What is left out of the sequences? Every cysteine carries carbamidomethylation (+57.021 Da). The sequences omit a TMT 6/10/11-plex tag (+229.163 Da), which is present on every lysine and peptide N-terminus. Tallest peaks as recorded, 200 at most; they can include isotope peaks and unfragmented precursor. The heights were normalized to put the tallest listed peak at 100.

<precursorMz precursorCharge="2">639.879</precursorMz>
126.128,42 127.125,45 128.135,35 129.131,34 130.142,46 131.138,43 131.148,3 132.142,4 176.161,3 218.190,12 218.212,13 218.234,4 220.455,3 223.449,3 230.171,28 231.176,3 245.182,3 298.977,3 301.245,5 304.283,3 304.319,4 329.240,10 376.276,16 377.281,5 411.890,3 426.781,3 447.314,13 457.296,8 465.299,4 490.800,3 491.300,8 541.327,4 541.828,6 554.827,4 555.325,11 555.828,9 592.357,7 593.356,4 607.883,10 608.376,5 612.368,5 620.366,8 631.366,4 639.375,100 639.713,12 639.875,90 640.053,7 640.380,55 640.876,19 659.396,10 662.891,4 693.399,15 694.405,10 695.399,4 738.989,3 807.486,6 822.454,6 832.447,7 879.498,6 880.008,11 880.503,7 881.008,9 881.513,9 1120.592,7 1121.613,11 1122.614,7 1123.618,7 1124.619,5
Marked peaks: 126.128 is reporter ion, 127.125 is reporter ion, 128.135 is reporter ion, 129.131 is reporter ion, 130.142 is reporter ion, 131.138 is reporter ion, 131.148 is reporter ion, 132.142 is reporter ion isotope, 230.171 is whole tag, 231.176 is whole tag isotope, 301.245 is a(1), 329.240 is b(1), 376.276 is y(1), 377.281 is y(1) isotope, 447.314 is y(2), 457.296 is b(2), 592.357 is a(3), 593.356 is a(3) isotope, 620.366 is b(3), 631.366 is parent-NH3^2+, 639.875 is parent^2+, 640.380 is parent^2+ isotope, 640.876 is parent^2+ 2nd isotope, 659.396 is y(4), 822.454 is y(5), 832.447 is b(5)
Ranked matches:
1. VQYPDAK, 95%
Molecular formula: C53[13C]8H97N11[15N]2O16; Calculated monoisotopic mass: 1277.7385 Da; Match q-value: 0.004; Protein's organism: Rattus norvegicus; Stretches of unproven order: P4-D5

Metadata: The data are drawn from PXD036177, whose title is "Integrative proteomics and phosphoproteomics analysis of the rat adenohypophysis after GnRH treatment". Biological source: Rattus norvegicus. Recorded for this sample: material: adenohypophysis; multiplexed conditions: negative control and GnRH (gonadorelin) treated. The enzyme used for digestion was trypsin. The mass spectrometer used was Q Exactive HF, with HCD as the fragmentation method.